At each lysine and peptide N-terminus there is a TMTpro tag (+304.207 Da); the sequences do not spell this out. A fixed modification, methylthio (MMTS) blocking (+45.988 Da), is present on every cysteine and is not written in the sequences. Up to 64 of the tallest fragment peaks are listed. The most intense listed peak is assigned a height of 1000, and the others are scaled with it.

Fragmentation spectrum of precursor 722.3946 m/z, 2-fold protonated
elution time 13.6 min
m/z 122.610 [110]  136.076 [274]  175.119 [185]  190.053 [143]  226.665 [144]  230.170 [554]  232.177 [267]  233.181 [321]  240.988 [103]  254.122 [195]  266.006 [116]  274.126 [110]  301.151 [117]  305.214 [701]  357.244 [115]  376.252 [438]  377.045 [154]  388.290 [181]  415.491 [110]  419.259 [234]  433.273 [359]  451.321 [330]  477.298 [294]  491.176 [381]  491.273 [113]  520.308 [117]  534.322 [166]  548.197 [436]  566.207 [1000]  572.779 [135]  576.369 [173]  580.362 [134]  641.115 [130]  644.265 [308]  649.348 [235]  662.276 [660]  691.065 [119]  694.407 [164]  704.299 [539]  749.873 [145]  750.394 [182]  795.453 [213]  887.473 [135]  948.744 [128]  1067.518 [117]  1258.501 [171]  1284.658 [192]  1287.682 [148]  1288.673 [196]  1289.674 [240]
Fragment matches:
451.321: y1 +K
580.362: y2 +E
694.407: y3 +N
795.453: y4 +T
419.259: b1 +N
520.308: b2 +T
649.348: b3 +E
750.394: b4 +T
305.214: cleaved tag
Assignment: NTETNEK
Confidence: good, 90%
Also possible: none in contention
Theoretical neutral mass: 1442.7862 Da; Precursor mass error: -8.0 ppm; Bonds covered: 6 of 6; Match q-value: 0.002; Observed mass: 1442.775 Da

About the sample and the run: Organism of origin: Homo sapiens. The sample: strain: LNCaP; material: nuclear lysate. The enzyme used for digestion was trypsin. Instrument used: Orbitrap Exploris 480. Fragmentation used: HCD.